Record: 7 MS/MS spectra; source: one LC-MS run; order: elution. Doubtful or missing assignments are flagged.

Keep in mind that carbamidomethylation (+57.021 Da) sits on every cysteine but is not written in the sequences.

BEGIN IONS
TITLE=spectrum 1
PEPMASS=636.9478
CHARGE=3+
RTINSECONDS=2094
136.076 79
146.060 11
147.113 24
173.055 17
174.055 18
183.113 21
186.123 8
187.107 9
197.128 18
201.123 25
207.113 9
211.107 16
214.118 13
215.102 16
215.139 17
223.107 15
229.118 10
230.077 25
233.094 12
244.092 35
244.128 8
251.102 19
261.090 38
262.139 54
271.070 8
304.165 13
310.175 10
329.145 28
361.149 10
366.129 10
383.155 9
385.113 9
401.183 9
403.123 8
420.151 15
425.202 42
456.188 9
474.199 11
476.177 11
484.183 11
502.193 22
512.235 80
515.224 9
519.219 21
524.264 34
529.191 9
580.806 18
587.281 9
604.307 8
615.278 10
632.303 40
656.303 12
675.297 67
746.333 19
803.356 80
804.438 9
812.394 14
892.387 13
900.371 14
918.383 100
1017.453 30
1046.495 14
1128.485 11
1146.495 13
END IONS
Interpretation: IW(kyn)DNVMEVDGAYSYDK
Match confidence: 90%
Chemical formula: C84H121N19O30S
Explained intensity: 78%
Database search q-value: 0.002
Taxon: Acetivibrio thermocellus
Peak identities:
y8	918.383
y7	803.356
y4	512.235
imm. Y	136.076
y5	675.297
y2	262.139
y3	425.202
b5	632.303
internal-ME	261.090
internal-DGA	244.092
y9	1017.453
y5-H2O^2	329.145
internal-EV-CO	201.123
internal-DN	230.077
y1	147.113
internal-W(kyn)DNV	519.219
internal-YS	251.102
y6	746.333
internal-DG	173.055
internal-EV-H2O	211.107
internal-VD	215.102
internal-W(kyn)DN	420.151
internal-YS-CO	223.107
y8-H2O	900.371
b2	304.165
y10	1146.495
b7	892.387
internal-NV	214.118
internal-ME-CO	233.094
y10-H2O	1128.485
internal-NVME	474.199
internal-EV	229.118
b5-NH3	615.278
internal-SYD	366.129
b4-H2O	515.224
internal-YSYD	529.191
internal-VD-CO	187.107
b3-H2O	401.183
a5	604.307
y2-H2O	244.128
internal-NV-CO	186.123

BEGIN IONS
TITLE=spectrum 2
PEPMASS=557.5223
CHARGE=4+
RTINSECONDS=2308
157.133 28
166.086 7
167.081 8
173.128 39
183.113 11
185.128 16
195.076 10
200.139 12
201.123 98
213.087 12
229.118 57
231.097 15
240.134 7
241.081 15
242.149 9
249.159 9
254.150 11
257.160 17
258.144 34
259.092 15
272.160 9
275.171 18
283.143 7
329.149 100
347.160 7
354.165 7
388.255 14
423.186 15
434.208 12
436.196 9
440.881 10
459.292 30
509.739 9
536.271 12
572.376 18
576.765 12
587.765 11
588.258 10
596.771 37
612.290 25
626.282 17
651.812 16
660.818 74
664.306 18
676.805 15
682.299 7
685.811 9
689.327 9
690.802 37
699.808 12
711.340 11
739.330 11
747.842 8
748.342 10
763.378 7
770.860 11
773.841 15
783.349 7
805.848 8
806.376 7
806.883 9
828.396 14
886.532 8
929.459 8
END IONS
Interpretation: EELSLAYTPGVAEPCLAIQK, carrying a calcium ion in place of two protons (+37.947 Da) at an undetermined site
Match confidence: 40%
Alternative assignments: something else 60%
Peak identities:
y12^2	660.818
y2-NH3	258.144
y4	459.292
y11^2	612.290
y2	275.171
y5	572.376
y2-H2O	257.160
y12-H2O^2	651.812
b2-H2O	241.081
a2	231.097
b2	259.092
y3	388.255
y15^2	828.396
internal-PGV	254.150
y13^2	711.340
internal-SLA	272.160
b3-H2O	354.165

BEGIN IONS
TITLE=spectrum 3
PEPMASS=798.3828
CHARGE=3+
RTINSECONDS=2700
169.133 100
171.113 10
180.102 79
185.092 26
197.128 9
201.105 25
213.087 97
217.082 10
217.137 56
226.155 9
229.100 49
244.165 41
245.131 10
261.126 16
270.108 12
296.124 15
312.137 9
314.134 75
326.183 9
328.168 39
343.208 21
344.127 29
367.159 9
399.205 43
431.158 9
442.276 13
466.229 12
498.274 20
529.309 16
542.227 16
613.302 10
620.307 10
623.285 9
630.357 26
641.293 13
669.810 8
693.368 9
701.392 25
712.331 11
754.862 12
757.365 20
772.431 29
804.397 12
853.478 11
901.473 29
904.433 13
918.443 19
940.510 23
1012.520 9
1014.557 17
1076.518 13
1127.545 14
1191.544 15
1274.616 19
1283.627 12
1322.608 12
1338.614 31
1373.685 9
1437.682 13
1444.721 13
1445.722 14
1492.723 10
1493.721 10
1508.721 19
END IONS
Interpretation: LMPN(deam)TPMVAVFDTAFHQTM(ox)PK
Match confidence: 85%
Alternative assignments: something else 15%
Chemical formula: C107H165N25O31S3
Explained intensity: 46%
Taxon: Thermoclostridium stercorarium
Peak identities:
internal-PN(deam)T	314.134
a2	217.137
internal-PMVA	399.205
y2	244.165
internal-PMV	328.168
y11	1338.614
internal-MPN(deam)	344.127
y6	757.365
internal-PMVAV	498.274
y13	1508.721
y16^2	918.443
y11-CH4SO	1274.616
internal-PN(deam)TPM	542.227
y10	1191.544
internal-PN(deam)T-H2O	296.124
y13-CH4SO M+1	1445.722
y10-CH4SO	1127.545
y13-CH4SO	1444.721
y9	1076.518
y7	904.433
internal-PN(deam)TPMV	641.293
y12	1437.682
y13^2	754.862
y14^2	804.397
y5	620.307
b2	245.131
y6-CH4SO	693.368
y12-CH4SO	1373.685
y2-H2O	226.155
y9-CH4SO	1012.520
y11^2	669.810

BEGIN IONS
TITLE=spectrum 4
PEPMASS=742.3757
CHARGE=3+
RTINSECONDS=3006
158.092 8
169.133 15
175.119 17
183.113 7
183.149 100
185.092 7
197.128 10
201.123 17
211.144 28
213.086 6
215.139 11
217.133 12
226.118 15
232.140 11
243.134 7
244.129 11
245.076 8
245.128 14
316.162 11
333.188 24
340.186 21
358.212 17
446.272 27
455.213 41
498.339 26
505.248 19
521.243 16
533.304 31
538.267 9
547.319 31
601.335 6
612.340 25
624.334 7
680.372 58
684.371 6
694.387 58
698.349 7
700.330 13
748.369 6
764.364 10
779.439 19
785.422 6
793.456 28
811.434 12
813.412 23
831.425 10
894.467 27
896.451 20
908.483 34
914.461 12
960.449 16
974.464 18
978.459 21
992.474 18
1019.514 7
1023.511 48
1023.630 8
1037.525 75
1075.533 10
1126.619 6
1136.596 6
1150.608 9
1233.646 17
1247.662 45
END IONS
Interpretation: EVDKPFLM(diox)PIEDVFSITGR
Match confidence: 90%
Chemical formula: C100H157N23O32S
Explained intensity: 37%
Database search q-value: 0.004
Taxon: Coprothermobacter proteolyticus
Peak identities:
y6	680.372
y9	1023.511
b4-NH3	455.213
y5	533.304
y4	446.272
y8	894.467
y3	333.188
internal-PIE	340.186
y7	779.439
b8-H2O	974.464
b8	992.474
a2	201.123
internal-PFL	358.212
y1	175.119
y11	1233.646
internal-PFLM(diox)	521.243
b7-H2O	811.434
y2	232.140
y3-NH3	316.162
y1-NH3	158.092
b6-H2O	698.349
y10	1136.596

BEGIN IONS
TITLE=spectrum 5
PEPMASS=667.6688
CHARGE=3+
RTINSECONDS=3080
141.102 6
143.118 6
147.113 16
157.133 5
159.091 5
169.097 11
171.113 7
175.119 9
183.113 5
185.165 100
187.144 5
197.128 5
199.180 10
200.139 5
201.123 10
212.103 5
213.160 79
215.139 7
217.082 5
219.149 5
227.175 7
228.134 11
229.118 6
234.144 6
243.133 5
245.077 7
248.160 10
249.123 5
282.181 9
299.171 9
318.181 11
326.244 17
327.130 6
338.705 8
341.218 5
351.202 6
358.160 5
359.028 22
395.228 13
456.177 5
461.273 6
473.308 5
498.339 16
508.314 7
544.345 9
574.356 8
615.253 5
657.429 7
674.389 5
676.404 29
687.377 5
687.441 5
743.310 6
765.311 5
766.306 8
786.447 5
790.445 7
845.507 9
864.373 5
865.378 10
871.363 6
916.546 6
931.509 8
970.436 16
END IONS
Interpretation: VLLVGDDVFVTNPAIFTK and an iron(III) ion in place of three protons (+52.911 Da), position not fixed by the fragments
Match confidence: 90%
Taxon: Coprothermobacter proteolyticus
Peak identities:
a2	185.165
b2	213.160
y6	676.404
b3	326.244
y1	147.113
y3	395.228
internal-PA	169.097
internal-VT	201.123
y2	248.160
internal-LL-CO	199.180
internal-PAI	282.181
y6^2	338.705
internal-LL	227.175
y4	508.314
y7	790.445
internal-PA-CO	141.102
internal-NP	212.103
internal-FT	249.123
internal-VT-H2O	183.113
b8	864.373

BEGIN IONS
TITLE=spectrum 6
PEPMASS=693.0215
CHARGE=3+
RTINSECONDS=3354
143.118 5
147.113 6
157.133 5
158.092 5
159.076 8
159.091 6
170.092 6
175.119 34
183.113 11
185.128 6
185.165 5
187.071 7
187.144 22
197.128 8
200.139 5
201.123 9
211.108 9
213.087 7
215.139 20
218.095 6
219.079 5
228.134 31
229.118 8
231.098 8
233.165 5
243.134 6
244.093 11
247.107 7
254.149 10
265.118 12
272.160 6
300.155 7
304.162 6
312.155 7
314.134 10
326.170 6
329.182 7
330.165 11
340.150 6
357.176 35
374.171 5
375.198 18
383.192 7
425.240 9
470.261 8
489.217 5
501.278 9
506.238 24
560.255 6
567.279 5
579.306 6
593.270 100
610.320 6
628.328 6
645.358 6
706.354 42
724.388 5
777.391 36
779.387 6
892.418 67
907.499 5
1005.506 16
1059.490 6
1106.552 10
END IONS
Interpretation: LNQ(deam)IGTLTETLDAISMAER
Match confidence: 90%
Alternative assignments: LN(deam)QIGTLTETLDAISMAER 5%
Same sequence; the site is what is uncertain.
Chemical formula: C87H149N23O33S
Explained intensity: 82%
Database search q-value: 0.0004
Taxon: Tepidanaerobacter acetatoxydans
Peak identities, assuming the first:
y5	593.270
y8	892.418
y6	706.354
y7	777.391
b3	357.176
y1	175.119
b2	228.134
y4	506.238
internal-TL-CO	187.144
internal-TL	215.139
y3	375.198
y9	1005.506
internal-NQ(deam)	244.093
internal-TLD	330.165
internal-IS-H2O	183.113
y10	1106.552
internal-IGT-H2O	254.149
internal-IS	201.123
b2-NH3	211.108
internal-GT	159.076
internal-TL-H2O	197.128
b4	470.261
internal-LD	229.118
internal-TE	231.098
internal-TE-H2O	213.087
internal-Q(deam)IG	300.155
internal-DA	187.071
internal-TLD-H2O	312.155
a3	329.182
b6	628.328
internal-AI	185.128
y2	304.162
b6-H2O	610.320
internal-Q(deam)I	243.134
internal-IGT	272.160
b3-NH3	340.150
y1-NH3	158.092
internal-AI-CO	157.133
a2	200.139
y4-NH3	489.217
internal-SM	219.079
b7-NH3	724.388

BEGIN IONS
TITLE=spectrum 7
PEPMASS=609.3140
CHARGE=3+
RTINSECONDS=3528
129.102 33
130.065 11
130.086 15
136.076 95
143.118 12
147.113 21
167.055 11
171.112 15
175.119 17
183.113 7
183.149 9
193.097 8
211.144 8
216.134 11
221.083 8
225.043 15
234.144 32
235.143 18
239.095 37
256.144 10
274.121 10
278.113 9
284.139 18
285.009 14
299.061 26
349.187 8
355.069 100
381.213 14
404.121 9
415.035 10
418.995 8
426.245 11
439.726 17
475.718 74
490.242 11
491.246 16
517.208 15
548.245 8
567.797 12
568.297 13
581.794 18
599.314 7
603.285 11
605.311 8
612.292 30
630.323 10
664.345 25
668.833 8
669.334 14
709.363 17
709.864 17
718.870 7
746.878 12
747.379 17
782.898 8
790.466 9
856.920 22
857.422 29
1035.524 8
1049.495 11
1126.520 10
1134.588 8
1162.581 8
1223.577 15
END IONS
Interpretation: LGYGVLPPDLVPWFSK plus a potassium ion in place of a proton (+37.956 Da), site not determined
Match confidence: 90%
Taxon: Coprothermobacter proteolyticus
Peak identities:
imm. Y	136.076
y1-H2O	129.102
y2	234.144
y10^2	612.292
y15^2 M+1	857.422
y5	664.345
y15^2	856.920
y1	147.113
y12-NH3^2	709.864
y13^2 M+1	747.379
y12-H2O^2	709.363
y10	1223.577
b2	171.112
y1-NH3	130.086
y3	381.213
y13^2	746.878
a2	143.118
y10-H2O^2	603.285
y2-H2O	216.134
y9	1126.520
internal-GYG	278.113
b11	1162.581
y11^2	668.833
a11	1134.588

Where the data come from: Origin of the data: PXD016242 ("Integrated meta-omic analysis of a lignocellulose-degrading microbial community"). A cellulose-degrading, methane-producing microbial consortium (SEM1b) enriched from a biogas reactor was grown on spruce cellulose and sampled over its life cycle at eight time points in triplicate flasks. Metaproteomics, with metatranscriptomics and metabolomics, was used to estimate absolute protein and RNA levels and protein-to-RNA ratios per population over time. Protease for the digest: trypsin. Run on Q Exactive, fragmented with HCD.